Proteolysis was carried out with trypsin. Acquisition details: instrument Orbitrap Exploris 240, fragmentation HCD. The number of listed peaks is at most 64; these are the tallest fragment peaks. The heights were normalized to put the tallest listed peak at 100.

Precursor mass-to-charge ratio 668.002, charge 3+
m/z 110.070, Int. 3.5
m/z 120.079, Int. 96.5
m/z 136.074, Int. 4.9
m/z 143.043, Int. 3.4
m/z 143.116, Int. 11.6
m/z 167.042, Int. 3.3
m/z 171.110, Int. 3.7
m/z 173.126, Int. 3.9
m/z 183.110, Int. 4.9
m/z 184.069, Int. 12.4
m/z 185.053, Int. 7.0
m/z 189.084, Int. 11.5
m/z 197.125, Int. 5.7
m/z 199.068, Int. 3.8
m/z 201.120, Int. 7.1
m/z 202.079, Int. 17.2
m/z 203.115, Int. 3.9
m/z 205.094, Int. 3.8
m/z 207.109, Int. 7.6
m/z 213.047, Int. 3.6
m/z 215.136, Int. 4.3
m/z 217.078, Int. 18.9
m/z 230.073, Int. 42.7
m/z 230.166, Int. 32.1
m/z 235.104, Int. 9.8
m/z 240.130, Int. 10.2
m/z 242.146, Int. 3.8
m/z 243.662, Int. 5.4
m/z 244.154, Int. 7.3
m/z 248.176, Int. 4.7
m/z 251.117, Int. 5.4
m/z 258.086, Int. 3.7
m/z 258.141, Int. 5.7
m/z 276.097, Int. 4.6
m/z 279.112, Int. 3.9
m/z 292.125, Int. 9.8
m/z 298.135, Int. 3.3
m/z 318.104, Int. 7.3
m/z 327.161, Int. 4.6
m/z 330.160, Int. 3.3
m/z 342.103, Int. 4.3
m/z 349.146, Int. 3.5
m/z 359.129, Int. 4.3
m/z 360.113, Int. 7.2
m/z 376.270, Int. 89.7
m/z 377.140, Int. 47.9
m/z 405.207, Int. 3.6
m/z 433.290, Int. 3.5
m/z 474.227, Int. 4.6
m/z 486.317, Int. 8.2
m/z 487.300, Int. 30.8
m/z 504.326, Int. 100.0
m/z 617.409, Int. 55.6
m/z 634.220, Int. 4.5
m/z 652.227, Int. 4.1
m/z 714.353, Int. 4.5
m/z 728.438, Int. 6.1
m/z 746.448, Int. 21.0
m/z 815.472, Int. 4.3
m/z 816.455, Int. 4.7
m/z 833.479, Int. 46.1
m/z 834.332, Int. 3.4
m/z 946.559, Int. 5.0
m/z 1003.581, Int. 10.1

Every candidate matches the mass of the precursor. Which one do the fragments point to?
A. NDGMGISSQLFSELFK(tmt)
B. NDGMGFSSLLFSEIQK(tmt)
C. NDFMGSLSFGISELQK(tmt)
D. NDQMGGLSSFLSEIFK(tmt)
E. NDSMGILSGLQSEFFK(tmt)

C, namely NDFMGSLSFGISELQK(tmt). Matched b and y ions per candidate: 2 for A, 6 for B, 10 for C, 2 for D and 2 for E.

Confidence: 0.99
Assigned peaks: y1 at 376.27; y2 at 504.33; y3 at 617.41; y4 at 746.45; y5 at 833.48; y6 at 946.56; y7 at 1003.58; b2 at 230.07; b3 at 377.14; b6 at 652.23; y2-H2O at 486.32; y2-NH3 at 487.30; y2-NH3(2+) at 244.15; y4-H2O at 728.44; y5-H2O at 815.47; y5-NH3 at 816.46; b2-NH3 at 213.05; b3-H2O at 359.13; b3-NH3 at 360.11; b6-H2O at 634.22; b8-H2O at 834.33; a2 at 202.08; a3 at 349.15; GI-CO internal at 143.12; GI internal at 171.11; SL-CO internal at 173.13; SL-H2O internal at 183.11; SE-CO internal at 189.08; SE-H2O internal at 199.07; SL internal at 201.12; FG internal at 205.09; SF-CO internal at 207.11; SE internal at 217.08; SF internal at 235.10; GSL-H2O internal at 240.13; LQ internal at 242.15; FM-CO internal at 251.12; MGS-H2O internal at 258.09; GSL internal at 258.14; MGS internal at 276.10; FM internal at 279.11; SFG internal at 292.13; ISE internal at 330.16; LSFG internal at 405.21; immonium F at 120.08; intact tag at 230.17